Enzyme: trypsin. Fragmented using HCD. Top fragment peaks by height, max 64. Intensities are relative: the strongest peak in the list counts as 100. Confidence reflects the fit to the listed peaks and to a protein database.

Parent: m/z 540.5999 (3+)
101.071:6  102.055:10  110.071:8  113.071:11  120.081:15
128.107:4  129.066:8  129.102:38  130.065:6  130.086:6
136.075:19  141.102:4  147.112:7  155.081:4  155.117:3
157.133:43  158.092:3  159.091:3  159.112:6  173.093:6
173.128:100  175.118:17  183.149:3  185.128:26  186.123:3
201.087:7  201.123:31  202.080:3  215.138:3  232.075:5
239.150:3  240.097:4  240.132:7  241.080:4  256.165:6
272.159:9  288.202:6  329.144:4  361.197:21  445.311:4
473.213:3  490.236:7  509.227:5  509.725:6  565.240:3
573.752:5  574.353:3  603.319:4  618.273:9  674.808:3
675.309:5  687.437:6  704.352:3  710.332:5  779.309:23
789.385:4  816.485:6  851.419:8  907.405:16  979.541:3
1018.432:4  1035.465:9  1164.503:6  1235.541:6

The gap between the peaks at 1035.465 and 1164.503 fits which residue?
Measured gap 129.038 versus residue mass 129.043: a match to glutamate (E).

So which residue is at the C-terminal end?
R = arginine.

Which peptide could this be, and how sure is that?
SLALAEQKC[+57.0215]EEWR
Confidence: 0.99

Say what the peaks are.
y1: 175.118
y2: 361.197
y3: 490.236
y5: 779.309
y6: 907.405
y7: 1035.465
y8: 1164.503
y9: 1235.541
y9 2+: 618.273
y10 2+: 674.808
y11 2+: 710.332
b2: 201.123
b3: 272.159
y1-NH3: 158.092
y3-NH3: 473.213
y7-NH3: 1018.432
y7-H2O 2+: 509.227
y7-NH3 2+: 509.725
y8-H2O 2+: 573.752
a2: 173.128
internal-LA-CO: 157.133
internal-LA: 185.128
internal-AE: 201.087
internal-ALA: 256.165
internal-AEQ: 329.144
imm(Q): 101.071
imm(E): 102.055
imm(W): 159.091
y10 2+ isotope: 675.309

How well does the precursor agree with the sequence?
The calculated m/z equals 540.5997; accordingly, the error equals +0.3 ppm.

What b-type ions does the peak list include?
b2 and b3.

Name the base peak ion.
The peak at m/z 173.128 belongs to a2, i.e. the first 2 residues (SL), charge 1+, minus CO.